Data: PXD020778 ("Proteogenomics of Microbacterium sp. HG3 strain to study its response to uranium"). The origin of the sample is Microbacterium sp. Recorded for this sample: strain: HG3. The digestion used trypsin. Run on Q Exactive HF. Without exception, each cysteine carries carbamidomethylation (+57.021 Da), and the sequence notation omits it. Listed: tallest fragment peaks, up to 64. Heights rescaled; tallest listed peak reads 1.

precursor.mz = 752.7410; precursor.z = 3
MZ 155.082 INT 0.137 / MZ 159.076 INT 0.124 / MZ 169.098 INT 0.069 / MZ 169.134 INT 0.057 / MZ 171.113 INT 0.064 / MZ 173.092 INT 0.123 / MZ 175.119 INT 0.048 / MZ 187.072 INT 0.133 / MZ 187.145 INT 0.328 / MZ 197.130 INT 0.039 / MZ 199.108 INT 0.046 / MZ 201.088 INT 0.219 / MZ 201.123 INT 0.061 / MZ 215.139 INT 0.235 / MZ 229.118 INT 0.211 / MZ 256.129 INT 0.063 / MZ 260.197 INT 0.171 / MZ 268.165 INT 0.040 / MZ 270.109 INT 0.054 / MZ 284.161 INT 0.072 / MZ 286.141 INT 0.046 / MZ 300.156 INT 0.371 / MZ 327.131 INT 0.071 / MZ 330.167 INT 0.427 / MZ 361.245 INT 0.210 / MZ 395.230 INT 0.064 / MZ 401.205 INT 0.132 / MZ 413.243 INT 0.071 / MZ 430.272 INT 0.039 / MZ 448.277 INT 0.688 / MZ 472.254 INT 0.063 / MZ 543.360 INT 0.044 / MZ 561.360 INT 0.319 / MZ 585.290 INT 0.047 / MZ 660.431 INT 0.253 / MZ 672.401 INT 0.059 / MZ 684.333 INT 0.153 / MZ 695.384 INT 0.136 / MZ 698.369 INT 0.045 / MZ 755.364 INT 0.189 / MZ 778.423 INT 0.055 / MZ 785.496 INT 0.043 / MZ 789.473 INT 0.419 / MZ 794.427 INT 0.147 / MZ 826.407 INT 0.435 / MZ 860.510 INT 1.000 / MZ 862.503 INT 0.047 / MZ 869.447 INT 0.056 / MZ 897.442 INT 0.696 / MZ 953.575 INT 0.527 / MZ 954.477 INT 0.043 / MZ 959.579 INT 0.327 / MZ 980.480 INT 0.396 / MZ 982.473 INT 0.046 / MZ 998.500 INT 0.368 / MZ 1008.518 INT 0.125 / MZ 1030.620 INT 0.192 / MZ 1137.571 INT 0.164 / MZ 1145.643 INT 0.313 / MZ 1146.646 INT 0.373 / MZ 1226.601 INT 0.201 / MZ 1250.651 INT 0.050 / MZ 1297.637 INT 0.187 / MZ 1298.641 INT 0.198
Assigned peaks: 260.20: y2 +LK; 361.25: y3 +T; 448.28: y4 +S; 561.36: y5 +L; 660.43: y6 +V; 789.47: y7 +E; 860.51: y8 +A; 959.58: y9 +V; 1030.62: y10 +A; 1145.64: y11 +D; 472.25: b4; 684.33: b6 +PD; 755.36: b7 +A; 826.41: b8 +A; 897.44: b9 +A; 998.50: b10 +T; 1226.60: b12 +LD; 1297.64: b13 +A; 430.27: y4-H2O; 980.48: b10-H2O; 869.45: a9; 159.08: internal-DA-CO; 171.11: internal-AV; 173.09: internal-AT; 187.07: internal-DA; 187.15: internal-TL-CO; 197.13: internal-TL-H2O; 201.09: internal-AE; 201.12: internal-LS; 215.14: internal-TL; 229.12: internal-DI; 286.14: internal-DAV; 300.16: internal-LDA; 330.17: internal-TLD; 401.21: internal-ATLD; 413.24: internal-AEVL; 1146.65: y11 isotope; 1298.64: b13 isotope
Shortlist:
1. SDIRPDAAATLDAVAEVLSTLK, very high, 99%
Mods: none
Calculated mass: 2255.2009 Da
Precursor mass error: +0.1 ppm
Backbone bonds with an ion: 16 of 21
Precursor neutral mass: 2255.201 Da
Stretches of unproven order: S1-R4, P5-D6, L21-K22
Another precursor seems to contribute: GPTLEDVFIDLMR, charge 2, m/z 753.39; its peaks: 155.08: b2; 175.12: y1; 256.13: b3; 794.43: y6; 1008.52: y8; 1250.65: y10